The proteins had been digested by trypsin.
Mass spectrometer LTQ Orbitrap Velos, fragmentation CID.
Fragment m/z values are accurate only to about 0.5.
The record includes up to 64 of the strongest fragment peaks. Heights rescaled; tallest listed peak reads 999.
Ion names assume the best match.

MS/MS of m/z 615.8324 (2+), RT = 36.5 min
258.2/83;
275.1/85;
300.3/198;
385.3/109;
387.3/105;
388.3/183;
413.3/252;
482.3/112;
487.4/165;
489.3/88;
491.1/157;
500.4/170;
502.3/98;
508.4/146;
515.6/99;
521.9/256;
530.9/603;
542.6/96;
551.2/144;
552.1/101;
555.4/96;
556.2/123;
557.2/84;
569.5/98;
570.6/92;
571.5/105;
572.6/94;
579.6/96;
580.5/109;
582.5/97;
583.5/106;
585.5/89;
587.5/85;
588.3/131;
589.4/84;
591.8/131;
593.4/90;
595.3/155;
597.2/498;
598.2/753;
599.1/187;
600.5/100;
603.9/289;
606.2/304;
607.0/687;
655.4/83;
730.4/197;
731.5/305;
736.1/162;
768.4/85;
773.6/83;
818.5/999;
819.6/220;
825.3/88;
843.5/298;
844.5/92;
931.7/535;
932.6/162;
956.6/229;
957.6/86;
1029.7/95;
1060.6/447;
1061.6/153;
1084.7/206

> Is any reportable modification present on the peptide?
None to report.

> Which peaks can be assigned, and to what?
y2 275.1 | b3 300.3 | a4 385.3 | y3 388.3 | b4 413.3 | b5-H2O 482.3 | y4 487.4 | b5 500.4 | y9++ 530.9 | y10++ 580.5 | parent-H2O++ 607.0 | y6 731.5 | y7 818.5 | y7 iso1 819.6 | b8 843.5 | b8 iso1 844.5 | y8 931.7 | y8 iso1 932.6 | b9 956.6 | b9 iso1 957.6 | y9 1060.6 | y9 iso1 1061.6 | b10 1084.7

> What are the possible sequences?
* AVEISDEVIQK (prob. 99%)

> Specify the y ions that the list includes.
y2, y3, y4, y6, y7, y8, y9 and y10.